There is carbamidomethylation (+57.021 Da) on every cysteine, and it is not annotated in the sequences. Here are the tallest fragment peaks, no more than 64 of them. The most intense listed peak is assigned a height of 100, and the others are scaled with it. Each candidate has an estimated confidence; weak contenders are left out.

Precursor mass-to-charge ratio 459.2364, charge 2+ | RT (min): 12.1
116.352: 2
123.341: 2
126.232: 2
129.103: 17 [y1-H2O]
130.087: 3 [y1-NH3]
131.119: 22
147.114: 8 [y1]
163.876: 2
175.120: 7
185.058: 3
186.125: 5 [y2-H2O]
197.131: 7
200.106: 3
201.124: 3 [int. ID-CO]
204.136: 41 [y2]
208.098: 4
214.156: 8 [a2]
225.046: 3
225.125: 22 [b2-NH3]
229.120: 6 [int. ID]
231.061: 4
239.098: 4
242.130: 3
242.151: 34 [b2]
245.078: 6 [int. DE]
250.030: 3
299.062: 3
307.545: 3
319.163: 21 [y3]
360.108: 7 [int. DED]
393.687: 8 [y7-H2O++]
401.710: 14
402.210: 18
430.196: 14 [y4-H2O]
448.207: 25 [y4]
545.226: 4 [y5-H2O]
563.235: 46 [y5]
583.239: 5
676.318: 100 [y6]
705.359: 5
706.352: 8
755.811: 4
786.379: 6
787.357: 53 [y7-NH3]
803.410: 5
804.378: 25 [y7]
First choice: IQIDEDGK
Chance of being right: 99%
Other candidates: -
Modifications: none; Matched intensity: 76%; Source protein: Centromere protein P (CENPP, Q6IPU0); Position in protein: 224-231; Stretches of unproven order: none

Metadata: The sample was prepared from Homo sapiens. Proteins were subjected to digestion with trypsin. MS/MS fragmentation: HCD.